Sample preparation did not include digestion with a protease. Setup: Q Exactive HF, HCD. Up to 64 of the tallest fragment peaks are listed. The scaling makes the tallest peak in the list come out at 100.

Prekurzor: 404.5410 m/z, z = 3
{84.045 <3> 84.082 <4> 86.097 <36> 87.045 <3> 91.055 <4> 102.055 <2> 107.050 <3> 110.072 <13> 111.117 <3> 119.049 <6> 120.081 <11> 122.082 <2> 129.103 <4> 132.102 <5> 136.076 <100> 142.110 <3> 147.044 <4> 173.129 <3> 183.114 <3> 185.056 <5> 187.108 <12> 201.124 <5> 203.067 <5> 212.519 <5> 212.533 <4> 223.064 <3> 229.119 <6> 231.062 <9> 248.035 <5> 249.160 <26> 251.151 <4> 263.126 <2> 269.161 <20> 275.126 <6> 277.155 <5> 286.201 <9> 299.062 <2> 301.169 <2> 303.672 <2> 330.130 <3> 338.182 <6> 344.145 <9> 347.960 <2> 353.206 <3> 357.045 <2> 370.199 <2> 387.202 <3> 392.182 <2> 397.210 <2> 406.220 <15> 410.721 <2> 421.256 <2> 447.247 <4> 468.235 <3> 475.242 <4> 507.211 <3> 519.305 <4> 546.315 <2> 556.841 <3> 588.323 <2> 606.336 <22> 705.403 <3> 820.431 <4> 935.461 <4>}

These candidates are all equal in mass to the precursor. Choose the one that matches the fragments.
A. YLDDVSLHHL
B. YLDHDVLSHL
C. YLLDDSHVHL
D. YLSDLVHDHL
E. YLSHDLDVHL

(A)

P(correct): 99%
Ion assignments: y1+ 132.102, y2+ 269.161, y3+ 406.220, y4+ 519.305, y5+ 606.336, y5++ 303.672, y6+ 705.403, y6++ 353.206, y7+ 820.431, y7++ 410.721, y8+ 935.461, y8++ 468.235, b2+ 277.155, b3+ 392.182, b4+ 507.211, y2-H2O+ 251.151, y5-H2O+ 588.323, a2+ 249.160, int SL-CO 173.129, int SL-H2O 183.114, int VS 187.108, int SL 201.124, int DD-CO 203.067, int LD 229.119, int DD 231.062, int HH 275.126, int DDV 330.130, int SLH 338.182, int LDD 344.145, int SLHH 475.242, Imm-L/I 86.097, Imm-H 110.072, Imm-Y 136.076